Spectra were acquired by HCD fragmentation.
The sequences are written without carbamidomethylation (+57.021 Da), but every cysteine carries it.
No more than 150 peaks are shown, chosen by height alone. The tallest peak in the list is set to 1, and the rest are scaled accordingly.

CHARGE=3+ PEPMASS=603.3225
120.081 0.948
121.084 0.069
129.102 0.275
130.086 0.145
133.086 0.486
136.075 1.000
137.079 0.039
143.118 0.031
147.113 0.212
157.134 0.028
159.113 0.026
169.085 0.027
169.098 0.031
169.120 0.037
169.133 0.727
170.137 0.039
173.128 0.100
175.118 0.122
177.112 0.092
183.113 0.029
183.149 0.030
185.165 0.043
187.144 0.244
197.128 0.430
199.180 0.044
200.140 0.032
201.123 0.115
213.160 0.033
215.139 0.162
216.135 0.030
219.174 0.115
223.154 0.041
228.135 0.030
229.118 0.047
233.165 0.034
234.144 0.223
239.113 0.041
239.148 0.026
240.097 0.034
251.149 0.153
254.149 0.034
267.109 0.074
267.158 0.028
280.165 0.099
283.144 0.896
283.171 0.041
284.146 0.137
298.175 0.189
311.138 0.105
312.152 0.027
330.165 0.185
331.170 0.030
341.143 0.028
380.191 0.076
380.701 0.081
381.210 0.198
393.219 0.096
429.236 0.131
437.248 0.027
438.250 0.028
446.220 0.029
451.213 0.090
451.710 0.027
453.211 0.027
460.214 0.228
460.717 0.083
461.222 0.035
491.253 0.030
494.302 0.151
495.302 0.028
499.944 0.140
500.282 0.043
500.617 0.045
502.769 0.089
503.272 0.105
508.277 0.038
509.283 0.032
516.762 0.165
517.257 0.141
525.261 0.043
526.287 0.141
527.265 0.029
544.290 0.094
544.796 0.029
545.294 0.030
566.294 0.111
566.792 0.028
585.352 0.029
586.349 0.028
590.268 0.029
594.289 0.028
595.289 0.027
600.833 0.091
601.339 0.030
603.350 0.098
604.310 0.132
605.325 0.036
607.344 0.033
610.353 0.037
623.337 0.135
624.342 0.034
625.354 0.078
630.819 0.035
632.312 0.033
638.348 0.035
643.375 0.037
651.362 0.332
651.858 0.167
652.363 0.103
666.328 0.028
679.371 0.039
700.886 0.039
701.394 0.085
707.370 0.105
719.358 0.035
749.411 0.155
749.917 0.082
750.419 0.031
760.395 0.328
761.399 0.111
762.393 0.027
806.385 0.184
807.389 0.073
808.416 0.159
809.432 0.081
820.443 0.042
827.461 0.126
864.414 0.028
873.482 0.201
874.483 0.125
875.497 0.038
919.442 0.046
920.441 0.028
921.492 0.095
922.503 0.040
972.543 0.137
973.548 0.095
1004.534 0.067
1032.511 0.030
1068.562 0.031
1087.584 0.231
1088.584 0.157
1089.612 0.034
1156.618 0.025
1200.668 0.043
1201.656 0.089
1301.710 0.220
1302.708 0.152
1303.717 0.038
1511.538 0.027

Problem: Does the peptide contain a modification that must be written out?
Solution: Yes; deamidation on Q11.

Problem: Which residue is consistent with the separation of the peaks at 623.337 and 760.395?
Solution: It works out to 137.058, which fits histidine (H) (residue mass 137.059).

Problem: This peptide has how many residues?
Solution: Peptide length = 15 residues.

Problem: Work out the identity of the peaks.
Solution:
147.113,y1 +K
234.144,y2 +S
381.210,y3 +F
494.302,y4 +I
623.337,y5 +Q[+0.9840]
760.395,y6 +H
380.701,y6^2
873.482,y7 +L
437.248,y7^2
972.543,y8 +V
1087.584,y9 +D
544.290,y9^2
1200.668,y10 +L
600.833,y10^2
1301.710,y11 +T
651.362,y11^2
700.886,y12^2 +V
749.411,y13^2 +P
499.944,y13^3
311.138,b2 +FY
129.102,y1-H2O
130.086,y1-NH3
216.135,y2-H2O
605.325,y5-H2O
283.144,a2
380.191,a3
169.133,internal PV-CO
173.128,internal VT-CO
183.113,internal VT-H2O
185.165,internal VL-CO
187.144,internal TL-CO
197.128,internal PV
201.123,internal VT
213.160,internal VL
215.139,internal TL
223.154,internal LH-CO
229.118,internal LD
239.113,internal HQ[+0.9840]-CO
251.149,internal LH
267.109,internal HQ[+0.9840]
280.165,internal PVT-H2O
298.175,internal PVT
312.152,internal TLD-H2O
330.165,internal TLD
429.236,internal VTLD
526.287,internal PVTLD
625.354,internal PVTLDV
120.081,Imm-F
136.075,Imm-Y
121.084,Imm-F iso1
137.079,Imm-Y iso1
170.137,internal PV-CO iso1
284.146,a2 iso1
331.170,internal TLD iso1
495.302,y4 iso1
500.282,y13^3 iso1
500.617,y13^3 iso2
544.796,y9^2 iso1
545.294,y9^2 iso2
601.339,y10^2 iso1
624.342,y5 iso1
651.858,y11^2 iso1
652.363,y11^2 iso2
749.917,y13^2 iso1
750.419,y13^2 iso2
761.399,y6 iso1
874.483,y7 iso1
973.548,y8 iso1
1088.584,y9 iso1
1302.708,y11 iso1
1303.717,y11 iso2

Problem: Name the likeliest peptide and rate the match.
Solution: FYPVTLDVLHQ[+0.9840]IFSK, 0.99